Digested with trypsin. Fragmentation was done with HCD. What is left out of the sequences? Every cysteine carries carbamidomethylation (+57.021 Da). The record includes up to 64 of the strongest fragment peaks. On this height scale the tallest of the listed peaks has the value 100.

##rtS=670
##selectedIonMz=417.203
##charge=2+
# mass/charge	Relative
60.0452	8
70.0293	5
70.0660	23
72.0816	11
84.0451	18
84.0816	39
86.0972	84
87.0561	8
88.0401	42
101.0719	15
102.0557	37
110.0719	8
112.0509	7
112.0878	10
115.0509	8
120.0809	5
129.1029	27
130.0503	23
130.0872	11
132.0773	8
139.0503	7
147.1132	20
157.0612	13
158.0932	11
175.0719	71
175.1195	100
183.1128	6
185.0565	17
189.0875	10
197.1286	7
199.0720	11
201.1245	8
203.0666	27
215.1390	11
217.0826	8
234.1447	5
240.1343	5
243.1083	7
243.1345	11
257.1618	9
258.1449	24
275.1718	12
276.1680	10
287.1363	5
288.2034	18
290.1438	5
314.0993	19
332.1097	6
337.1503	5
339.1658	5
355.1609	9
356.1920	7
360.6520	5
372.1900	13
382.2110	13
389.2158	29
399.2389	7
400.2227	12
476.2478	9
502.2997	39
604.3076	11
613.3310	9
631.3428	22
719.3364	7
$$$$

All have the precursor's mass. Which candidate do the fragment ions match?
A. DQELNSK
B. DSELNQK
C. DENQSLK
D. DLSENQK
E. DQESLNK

B (DSELNQK). Matched b and y ion counts: 2 for A, 7 for B, 1 for C, 3 for D and 1 for E.

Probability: 0.99
Fragment matches: 86.0972 is imm L/I, 175.0719 is a2, 88.0401 is a1, 502.2997 is y4, 84.0816 is imm K-NH3, 102.0557 is imm E, 389.2158 is y3, 129.1029 is y1-H2O, 203.0666 is b2, 258.1449 is y2-NH3, 631.3428 is y5, 147.1132 is y1, 314.0993 is b3-H2O, 84.0451 is imm E-H2O, 185.0565 is b2-H2O, 101.0719 is imm Q, 372.1900 is y3-NH3, 275.1718 is y2, 243.1345 is EL internal, 199.0720 is SE-H2O internal, 130.0872 is y1-NH3, 215.1390 is EL-CO internal, 189.0875 is SE-CO internal, 613.3310 is y5-H2O, 257.1618 is y2-H2O, 217.0826 is SE internal, 87.0561 is imm N, 60.0452 is imm S, 243.1083 is NQ internal, 356.1920 is LNQ internal, 332.1097 is b3